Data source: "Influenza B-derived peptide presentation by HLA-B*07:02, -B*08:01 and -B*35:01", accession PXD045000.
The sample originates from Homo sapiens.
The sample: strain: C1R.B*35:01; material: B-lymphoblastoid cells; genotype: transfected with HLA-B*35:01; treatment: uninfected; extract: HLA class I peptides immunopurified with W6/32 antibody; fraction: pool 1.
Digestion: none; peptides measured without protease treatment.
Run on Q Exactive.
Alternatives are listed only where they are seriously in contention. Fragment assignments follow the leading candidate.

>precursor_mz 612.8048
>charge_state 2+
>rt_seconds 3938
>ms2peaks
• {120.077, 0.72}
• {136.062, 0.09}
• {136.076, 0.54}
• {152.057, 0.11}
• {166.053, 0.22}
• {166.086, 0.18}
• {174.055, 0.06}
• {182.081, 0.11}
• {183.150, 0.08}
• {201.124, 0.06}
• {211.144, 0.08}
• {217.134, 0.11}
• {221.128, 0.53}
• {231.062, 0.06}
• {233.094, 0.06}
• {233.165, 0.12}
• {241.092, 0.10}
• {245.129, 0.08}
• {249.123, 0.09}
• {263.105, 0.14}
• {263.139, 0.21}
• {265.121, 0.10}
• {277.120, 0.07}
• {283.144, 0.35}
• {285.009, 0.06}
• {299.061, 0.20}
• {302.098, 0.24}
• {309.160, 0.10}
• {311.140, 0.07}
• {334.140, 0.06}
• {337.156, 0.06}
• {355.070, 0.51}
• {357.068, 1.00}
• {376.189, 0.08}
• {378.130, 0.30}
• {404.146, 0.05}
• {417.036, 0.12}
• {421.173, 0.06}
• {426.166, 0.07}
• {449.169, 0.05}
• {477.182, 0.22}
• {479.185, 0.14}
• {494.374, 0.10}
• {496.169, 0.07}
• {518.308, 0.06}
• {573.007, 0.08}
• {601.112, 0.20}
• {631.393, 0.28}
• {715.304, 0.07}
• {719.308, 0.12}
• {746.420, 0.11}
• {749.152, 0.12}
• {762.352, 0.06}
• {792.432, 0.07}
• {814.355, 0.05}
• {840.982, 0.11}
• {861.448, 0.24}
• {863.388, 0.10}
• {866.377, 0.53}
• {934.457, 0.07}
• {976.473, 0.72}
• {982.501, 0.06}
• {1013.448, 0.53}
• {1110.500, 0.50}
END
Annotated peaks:
166.09  y1
263.14  y2
518.31  y4
631.39  y5
746.42  y6
861.45  y7
976.47  y8
249.12  b2
863.39  b7
245.13  y2-H2O
221.13  a2
378.13  internal FDD
Best candidate: TFDDDIRVPF
Reliability: 0.99
Elemental formula: C56H81N13O18
Calculated monoisotopic mass: 1223.5823 Da
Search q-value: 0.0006
Protein: Armadillo repeat-containing protein 6 (ARMC6, Q6NXE6)
Protein positions: 250-259
Organism: Homo sapiens
Order taken from the database: T1-F2